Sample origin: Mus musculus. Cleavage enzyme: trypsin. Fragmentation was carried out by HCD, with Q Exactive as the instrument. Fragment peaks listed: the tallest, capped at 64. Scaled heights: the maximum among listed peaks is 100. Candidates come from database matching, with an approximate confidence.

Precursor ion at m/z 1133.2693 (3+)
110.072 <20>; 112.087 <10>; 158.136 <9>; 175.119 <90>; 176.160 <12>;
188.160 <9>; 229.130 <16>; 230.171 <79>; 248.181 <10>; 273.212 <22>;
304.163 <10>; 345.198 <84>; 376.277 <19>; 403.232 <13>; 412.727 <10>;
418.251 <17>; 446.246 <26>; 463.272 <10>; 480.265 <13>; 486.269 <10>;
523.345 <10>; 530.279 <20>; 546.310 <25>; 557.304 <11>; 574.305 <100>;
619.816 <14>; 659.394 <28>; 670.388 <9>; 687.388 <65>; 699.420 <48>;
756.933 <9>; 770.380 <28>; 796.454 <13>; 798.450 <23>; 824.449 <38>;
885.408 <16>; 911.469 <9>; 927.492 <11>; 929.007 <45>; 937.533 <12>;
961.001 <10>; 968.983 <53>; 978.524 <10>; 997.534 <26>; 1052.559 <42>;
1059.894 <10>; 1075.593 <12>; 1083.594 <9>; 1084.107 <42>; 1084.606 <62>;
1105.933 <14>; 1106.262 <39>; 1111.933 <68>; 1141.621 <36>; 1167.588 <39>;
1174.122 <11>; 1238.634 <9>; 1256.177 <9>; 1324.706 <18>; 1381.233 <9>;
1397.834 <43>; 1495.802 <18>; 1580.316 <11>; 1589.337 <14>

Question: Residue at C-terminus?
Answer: Arginine (R)

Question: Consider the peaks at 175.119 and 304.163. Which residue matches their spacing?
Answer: The interval measures 129.044 and matches glutamate (E), residue mass 129.043.

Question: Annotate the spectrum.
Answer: imm(H) = 110.072; imm(R-17) = 112.087; y1 = 175.119; tag ion = 230.171; y2 = 304.163; b1 = 345.198; y3 = 403.232; b5^2 = 412.727; a2 = 418.251; b2 = 446.246; y4-64 = 486.269; a3 = 546.310; y5-64 = 557.304; b3 = 574.305; b9^2 = 619.816; a4 = 659.394; y6-64 = 670.388; b4 = 687.388; a5 = 796.454; y7-64 = 798.450; b5 = 824.449; b14^2 = 911.469; y8-64 = 927.492; b6 = 937.533; b15^2 = 968.983; b7 = 1052.559; parent-64^3 = 1111.933; b8 = 1167.588; b9 = 1238.634; y10-64 = 1397.834

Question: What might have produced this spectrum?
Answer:
- [TMT6plex]-DTQLHLDDALRGQEDLK[TMT6plex]EQLAM[Oxidation]VER [very strong, 99%]

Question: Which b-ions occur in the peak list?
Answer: b1, b2, b3, b4, b5, b6, b7, b8, b9, b14 and b15.